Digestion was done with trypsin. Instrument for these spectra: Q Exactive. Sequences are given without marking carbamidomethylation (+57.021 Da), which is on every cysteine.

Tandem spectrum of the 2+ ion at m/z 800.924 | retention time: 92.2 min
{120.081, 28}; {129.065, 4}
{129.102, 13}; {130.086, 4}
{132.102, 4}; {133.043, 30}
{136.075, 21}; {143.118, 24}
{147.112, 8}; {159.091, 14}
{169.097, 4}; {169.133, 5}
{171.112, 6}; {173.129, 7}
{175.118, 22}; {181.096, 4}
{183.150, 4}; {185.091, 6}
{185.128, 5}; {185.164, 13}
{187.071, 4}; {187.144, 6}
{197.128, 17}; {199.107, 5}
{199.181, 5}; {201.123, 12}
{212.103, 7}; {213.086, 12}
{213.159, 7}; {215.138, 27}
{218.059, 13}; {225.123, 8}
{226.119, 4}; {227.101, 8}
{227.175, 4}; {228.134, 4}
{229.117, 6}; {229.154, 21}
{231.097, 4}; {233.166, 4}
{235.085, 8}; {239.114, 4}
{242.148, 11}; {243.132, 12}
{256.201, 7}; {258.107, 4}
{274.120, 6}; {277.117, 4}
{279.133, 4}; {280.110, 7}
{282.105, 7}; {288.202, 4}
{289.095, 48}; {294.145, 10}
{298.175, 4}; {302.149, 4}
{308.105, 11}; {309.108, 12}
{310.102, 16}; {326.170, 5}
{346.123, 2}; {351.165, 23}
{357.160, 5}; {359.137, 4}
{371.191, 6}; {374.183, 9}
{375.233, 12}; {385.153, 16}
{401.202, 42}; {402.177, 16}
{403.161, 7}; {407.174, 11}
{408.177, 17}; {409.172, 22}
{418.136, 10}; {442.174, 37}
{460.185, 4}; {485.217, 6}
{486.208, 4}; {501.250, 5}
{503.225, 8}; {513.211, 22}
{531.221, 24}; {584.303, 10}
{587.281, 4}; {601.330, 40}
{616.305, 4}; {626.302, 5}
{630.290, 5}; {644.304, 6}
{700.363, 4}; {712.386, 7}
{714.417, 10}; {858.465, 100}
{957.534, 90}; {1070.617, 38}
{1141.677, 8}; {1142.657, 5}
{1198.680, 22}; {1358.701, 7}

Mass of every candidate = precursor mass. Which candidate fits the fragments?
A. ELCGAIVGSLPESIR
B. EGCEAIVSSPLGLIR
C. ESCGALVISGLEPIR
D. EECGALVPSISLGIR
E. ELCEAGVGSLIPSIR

A, sequence ELCGAIVGSLPESIR.

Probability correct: 99%
Explained peaks:
ion	m/z
int(GA)	129.07
imm. C(cam)	133.04
int(SL-CO)	173.13
y1+	175.12
int(AI)	185.13
int(IV-CO)	185.16
int(PE-CO)	199.11
int(SL)	201.12
int(IV)	213.16
a2+	215.14
int(CG)	218.06
b2-H2O+	225.12
int(PE)	227.10
int(GAI)	242.15
b2+	243.13
int(LC)	274.12
y2+	288.20
int(CGA)	289.10
int(SLP)	298.18
y3+	375.23
b3-H2O+	385.15
int(LCGA)	402.18
b3+	403.16
b4-H2O+	442.17
b4+	460.19
a5+	503.23
b5-H2O+	513.21
b5+	531.22
y5-NH3+	584.30
y5+	601.33
b6+	644.30
y6+	714.42
y8+	858.47
y9+	957.53
y10+	1070.62
y12+	1198.68
y13+	1358.70